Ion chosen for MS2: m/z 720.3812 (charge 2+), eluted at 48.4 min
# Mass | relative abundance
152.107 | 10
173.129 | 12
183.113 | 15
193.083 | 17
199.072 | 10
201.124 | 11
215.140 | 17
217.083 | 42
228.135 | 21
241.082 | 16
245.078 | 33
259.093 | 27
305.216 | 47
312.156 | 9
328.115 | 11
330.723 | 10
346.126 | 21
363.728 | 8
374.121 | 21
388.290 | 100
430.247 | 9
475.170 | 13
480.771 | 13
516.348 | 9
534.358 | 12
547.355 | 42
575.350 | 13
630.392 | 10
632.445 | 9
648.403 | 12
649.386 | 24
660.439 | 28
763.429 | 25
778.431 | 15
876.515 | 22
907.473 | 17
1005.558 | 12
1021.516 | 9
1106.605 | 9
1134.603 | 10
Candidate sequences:
  LNK(tmtpro)TDEEISS [secure]
Modifications: a TMTpro tag on K3; Theoretical neutral mass: 1438.7476 Da; Precursor mass error: +0.2 ppm; Bonds covered: 6 of 9; Source protein: Syntaxin-binding protein 1 (Stxbp1, O08599); Measured neutral mass: 1438.748 Da; Order taken from the database: L1-N2, T4-D5
Assignments:
305.216  cleaved tag
660.439  b3
876.515  b5
228.135  b2
193.083  y2
1005.558  b6
1134.603  b7
1106.605  a7
632.445  a3
430.247  b5-NH3^2+

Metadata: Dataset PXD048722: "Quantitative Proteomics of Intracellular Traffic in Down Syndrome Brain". The biological material was derived from Mus musculus. The sample: strain: Ts65Dn x B6C3F1 offspring; material: cerebral cortex synaptic fraction; extract: Triton-insoluble synaptic fraction. Digestion of the proteins employed trypsin. Which instrument? Orbitrap Fusion.